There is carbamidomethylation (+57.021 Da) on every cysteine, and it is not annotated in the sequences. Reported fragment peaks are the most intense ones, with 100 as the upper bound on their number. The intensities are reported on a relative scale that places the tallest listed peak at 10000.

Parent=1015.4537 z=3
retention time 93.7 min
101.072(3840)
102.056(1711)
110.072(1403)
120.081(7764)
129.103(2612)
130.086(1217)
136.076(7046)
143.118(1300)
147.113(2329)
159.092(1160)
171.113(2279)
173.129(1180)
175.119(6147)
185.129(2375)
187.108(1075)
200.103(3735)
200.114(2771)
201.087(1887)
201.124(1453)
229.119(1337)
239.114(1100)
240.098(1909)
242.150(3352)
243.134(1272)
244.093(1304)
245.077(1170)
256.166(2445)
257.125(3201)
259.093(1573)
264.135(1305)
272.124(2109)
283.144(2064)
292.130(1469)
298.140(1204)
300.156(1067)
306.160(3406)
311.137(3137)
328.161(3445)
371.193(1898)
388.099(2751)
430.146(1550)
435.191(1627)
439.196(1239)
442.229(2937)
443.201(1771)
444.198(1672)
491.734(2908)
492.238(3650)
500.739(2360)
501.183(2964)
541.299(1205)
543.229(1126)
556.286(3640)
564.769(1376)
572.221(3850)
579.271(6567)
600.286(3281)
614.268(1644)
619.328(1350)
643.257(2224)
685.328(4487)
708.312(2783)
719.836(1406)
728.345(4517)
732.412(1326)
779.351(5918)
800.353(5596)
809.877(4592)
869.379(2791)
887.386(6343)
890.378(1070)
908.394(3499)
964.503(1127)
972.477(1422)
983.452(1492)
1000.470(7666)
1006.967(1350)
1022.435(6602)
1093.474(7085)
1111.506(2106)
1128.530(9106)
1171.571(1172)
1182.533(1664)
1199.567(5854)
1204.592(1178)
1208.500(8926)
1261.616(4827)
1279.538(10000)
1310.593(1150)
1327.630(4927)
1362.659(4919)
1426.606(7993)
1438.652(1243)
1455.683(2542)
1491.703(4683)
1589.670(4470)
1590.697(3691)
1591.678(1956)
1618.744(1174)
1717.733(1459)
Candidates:
- [Carbamyl]-RQDLEDSLQAQQYFADANEAESWMR | confident, 99%
Modifications: carbamylation on the N-terminus | Formula: C128H190N38O47S | Calculated mass: 3043.3366 Da | Precursor error: +0.9 ppm | Matched intensity: 75% | Backbone bonds with an ion: 23 of 24 | Protein: Spectrin alpha chain, non-erythrocytic 1 (SPTAN1, Q13813) | Stretches of unproven order: Q2-D3
Explained peaks: {"101.07": "imm(Q)", "102.06": "imm(E)", "120.08": "imm(F)", "136.08": "imm(Y)", "159.09": "imm(W)", "173.13": "internal SL-CO", "175.12": "y1", "200.10": "internal QA", "200.11": "b1", "201.09": "internal EA", "201.12": "internal SL", "229.12": "internal DL", "242.15": "internal LQ", "243.13": "internal LE", "244.09": "internal QD", "245.08": "internal ED", "257.13": "internal QQ", "264.14": "internal QY-CO", "283.14": "internal YF-CO", "292.13": "internal QY", "306.16": "y2", "311.14": "internal YF", "328.16": "internal QAQ", "435.19": "b7-H2O++", "439.20": "internal QYF", "443.20": "b3", "444.20": "b7++", "491.73": "b8-H2O++", "492.24": "y3", "500.74": "b8++", "556.29": "b4", "564.77": "b9++", "579.27": "y4", "600.29": "b10++", "685.33": "b5", "708.31": "y5", "719.84": "b12-NH3++", "728.35": "b12++", "779.35": "y6", "800.35": "b6", "809.88": "b13++", "869.38": "b7-H2O", "887.39": "b7", "890.38": "y7-H2O", "908.39": "y7", "972.48": "a8", "983.45": "b8-NH3", "1000.47": "b8", "1022.44": "y8", "1093.47": "y9", "1111.51": "b9-NH3", "1128.53": "b9", "1171.57": "a10", "1182.53": "b10-NH3", "1199.57": "b10", "1208.50": "y10", "1279.54": "y11", "1310.59": "b11-NH3", "1327.63": "b11", "1426.61": "y12", "1438.65": "b12-NH3", "1455.68": "b12", "1589.67": "y13", "1618.74": "b13", "1717.73": "y14"}

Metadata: In terms of species, the sample is from Homo sapiens. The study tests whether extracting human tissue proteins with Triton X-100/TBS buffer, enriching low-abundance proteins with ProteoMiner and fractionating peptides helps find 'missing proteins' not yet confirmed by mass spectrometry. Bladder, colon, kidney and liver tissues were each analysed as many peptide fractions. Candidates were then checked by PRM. Sample details: material: kidney tissue; method: LC-MS/MS, Q Exactive HF. Enzyme used for proteolysis: trypsin. The experiment used HCD for fragmentation.